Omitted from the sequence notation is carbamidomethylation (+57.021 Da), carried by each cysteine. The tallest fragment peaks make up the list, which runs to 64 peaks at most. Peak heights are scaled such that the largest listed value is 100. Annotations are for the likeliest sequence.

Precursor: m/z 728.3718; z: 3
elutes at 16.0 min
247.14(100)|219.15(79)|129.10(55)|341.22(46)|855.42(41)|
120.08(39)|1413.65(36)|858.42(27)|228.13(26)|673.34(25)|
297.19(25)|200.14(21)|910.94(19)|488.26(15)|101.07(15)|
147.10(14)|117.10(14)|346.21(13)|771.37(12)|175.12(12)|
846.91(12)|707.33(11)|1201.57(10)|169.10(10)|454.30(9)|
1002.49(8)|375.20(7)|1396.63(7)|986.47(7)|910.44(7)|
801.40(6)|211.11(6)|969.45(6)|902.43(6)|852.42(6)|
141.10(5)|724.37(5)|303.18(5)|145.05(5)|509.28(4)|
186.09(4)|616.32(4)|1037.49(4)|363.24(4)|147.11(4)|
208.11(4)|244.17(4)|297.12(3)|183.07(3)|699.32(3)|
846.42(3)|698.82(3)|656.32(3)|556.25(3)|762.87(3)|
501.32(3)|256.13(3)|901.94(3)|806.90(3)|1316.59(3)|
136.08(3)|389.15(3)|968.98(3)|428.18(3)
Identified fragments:
175.12	y1 +R
303.18	y2 +Q
488.26	y4 +GQ
616.32	y5 +Q
673.34	y6 +G
801.40	y7 +Q
858.42	y8 +G
986.47	y9 +Q
1201.57	y11 +SQ
1316.59	y12 +D
1413.65	y13 +P
707.33	y13++
771.37	y14++ +K
806.90	y15++ +A
855.42	y16++ +P
968.98	y18++ +VQ
247.14	b2 +VF
346.21	b3 +V
656.32	y6-NH3
969.45	y9-NH3
698.82	y13-NH3++
846.42	y16-H2O++
846.91	y16-NH3++
910.44	y17-H2O++
910.94	y17-NH3++
219.15	a2
141.10	int PA-CO
169.10	int PA
186.09	int QG
200.14	int AK
228.13	int VQ
297.19	int PAK
375.20	int FVQ
428.18	int PDSQ
509.28	int PAKPD
101.07	immonium Q
120.08	immonium F
699.32	y13-NH3++ M+1
Possible sequences:
- VFVQPAKPDSQQGQGQGQQR (confident, 99%)
Molecular formula: C92H147N31O31; Theoretical neutral mass: 2182.0879 Da; Precursor error: +2.6 ppm; Share of listed intensity explained: 73%; Bond coverage: 16 of 19; Protein match: Protein kinase domain-containing protein (CHLRE_17g739250v5, A0A2K3CRL8); Species: Chlamydomonas reinhardtii

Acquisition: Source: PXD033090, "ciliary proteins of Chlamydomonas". Source organism: Chlamydomonas reinhardtii. Recorded for this sample: strain: 21gr (CC-1690, mt+); genotype: wild type; material: cilia. Digestion was done with trypsin. Instrument and fragmentation method: Q Exactive HF, HCD.